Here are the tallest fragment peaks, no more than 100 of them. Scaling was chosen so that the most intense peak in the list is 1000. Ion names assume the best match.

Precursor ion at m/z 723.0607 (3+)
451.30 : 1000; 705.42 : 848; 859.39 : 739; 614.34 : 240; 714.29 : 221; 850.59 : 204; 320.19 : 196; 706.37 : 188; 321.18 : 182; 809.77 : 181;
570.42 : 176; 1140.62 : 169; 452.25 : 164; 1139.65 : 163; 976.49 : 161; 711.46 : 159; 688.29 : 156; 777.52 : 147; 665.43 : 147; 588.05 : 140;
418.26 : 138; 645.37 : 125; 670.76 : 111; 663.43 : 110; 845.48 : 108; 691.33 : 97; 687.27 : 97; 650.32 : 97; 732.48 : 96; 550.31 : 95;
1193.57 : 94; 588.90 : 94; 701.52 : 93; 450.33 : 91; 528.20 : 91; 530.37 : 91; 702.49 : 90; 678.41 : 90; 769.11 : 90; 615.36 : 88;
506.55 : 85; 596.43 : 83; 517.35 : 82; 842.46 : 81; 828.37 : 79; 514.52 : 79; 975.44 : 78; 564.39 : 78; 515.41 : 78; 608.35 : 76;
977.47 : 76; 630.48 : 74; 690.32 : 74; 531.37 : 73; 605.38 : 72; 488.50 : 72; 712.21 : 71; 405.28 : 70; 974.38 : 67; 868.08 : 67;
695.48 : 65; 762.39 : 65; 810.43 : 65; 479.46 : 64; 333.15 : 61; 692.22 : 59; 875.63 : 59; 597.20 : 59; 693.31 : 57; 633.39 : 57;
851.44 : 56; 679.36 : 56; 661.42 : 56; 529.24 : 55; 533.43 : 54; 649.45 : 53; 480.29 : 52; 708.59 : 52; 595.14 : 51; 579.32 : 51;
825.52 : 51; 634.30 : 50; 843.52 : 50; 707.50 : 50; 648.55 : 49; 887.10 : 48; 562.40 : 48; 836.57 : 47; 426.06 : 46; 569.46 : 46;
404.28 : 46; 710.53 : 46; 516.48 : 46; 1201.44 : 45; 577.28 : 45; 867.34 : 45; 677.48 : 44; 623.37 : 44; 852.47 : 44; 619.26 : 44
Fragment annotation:
- 451.30: y1 +K(tmtpro)
- 614.34: y2 +Y
- 842.46: y4 +NN
- 596.43: y6(2+) +YW
- 418.26: b1 +(tmtpro)-I
- 762.39: b4 +TQD
- 976.49: b6 +TL
- 1139.65: b7 +Y
- 570.42: b7(2+)
- 663.43: b8(2+) +W
- 777.52: b10(2+) +NN
- 859.39: b11(2+) +Y
- 845.48: b5-18
- 711.46: b9-18(2+) or y3-17
- 452.25: y1 isotope
- 615.36: y2 isotope
- 843.52: y4 isotope
- 977.47: b6 isotope
Possible peptides:
1. (tmtpro)-ITQDTLYWNNYK(tmtpro) (very strong)
Calculated monoisotopic mass: 2166.1607 Da; Mass error: -0.2 ppm; Intensity explained: 34%; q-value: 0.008; Protein match: U3 small nucleolar RNA-associated protein 15 homolog (UTP15, Q8TED0); Location: 19-30

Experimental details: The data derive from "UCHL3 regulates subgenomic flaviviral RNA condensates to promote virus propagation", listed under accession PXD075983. The sample was obtained from Homo sapiens. Conditions of this sample: strain: HEK293; material: streptavidin pulldown of cell lysate; extract: biotinylated proteins (BASU proximity labelling, streptavidin enrichment); mixed conditions: ZIKV sfRNA-BoxB or control RNA motif, Zika virus or mock infection. Digestion enzyme: trypsin. Instrument and fragmentation method: Q Exactive HF, CID. Fragments were measured at unit resolution, so match them within 0.5 m/z.